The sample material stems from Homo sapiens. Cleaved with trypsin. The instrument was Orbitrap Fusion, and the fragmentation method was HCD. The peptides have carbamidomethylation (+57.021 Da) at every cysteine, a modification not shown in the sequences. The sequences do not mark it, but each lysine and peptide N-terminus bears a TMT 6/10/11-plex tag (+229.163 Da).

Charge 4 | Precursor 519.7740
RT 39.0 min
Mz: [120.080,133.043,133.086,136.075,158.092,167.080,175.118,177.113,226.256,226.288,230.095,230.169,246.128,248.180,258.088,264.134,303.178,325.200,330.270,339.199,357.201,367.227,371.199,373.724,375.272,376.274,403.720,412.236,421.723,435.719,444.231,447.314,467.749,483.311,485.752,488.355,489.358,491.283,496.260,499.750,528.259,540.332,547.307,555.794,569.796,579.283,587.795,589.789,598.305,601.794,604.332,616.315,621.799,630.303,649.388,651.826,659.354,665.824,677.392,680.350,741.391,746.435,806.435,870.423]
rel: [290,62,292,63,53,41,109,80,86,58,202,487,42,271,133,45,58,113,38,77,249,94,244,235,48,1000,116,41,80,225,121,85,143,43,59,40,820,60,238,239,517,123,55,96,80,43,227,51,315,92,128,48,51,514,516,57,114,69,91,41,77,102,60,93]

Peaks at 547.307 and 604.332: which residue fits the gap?
The residue mass of glycine (G) is 57.021, which matches the gap of 57.025.

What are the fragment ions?
376.27  y1
489.36  y2
528.26  b8^2
649.39  y3
630.30  b10^2
230.17  whole tag
120.08  imm F
371.20  b5^2
499.75  b7^2
373.72  y4^2
435.72  b6^2
230.10  int. PC-CO
258.09  int. PC
604.33  b4
540.33  b4-CH4SO
325.20  y3^2
746.44  y4
870.42  b6
601.79  b9^2
677.39  b5-CH4SO
741.39  b5
665.82  b11^2
133.04  imm C(cam)
806.44  b6-CH4SO
547.31  b3
483.31  b3-CH4SO

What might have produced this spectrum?
M[Oxidation]GLGHEQGFGAPCLK
Est. probability: 99%

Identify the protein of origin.
Testin (TES, Q9UGI8), residues 10 to 24.

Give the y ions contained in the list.
y1, y2, y3 and y4.

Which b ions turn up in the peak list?
b3, b4, b5, b6, b7, b8, b9, b10 and b11.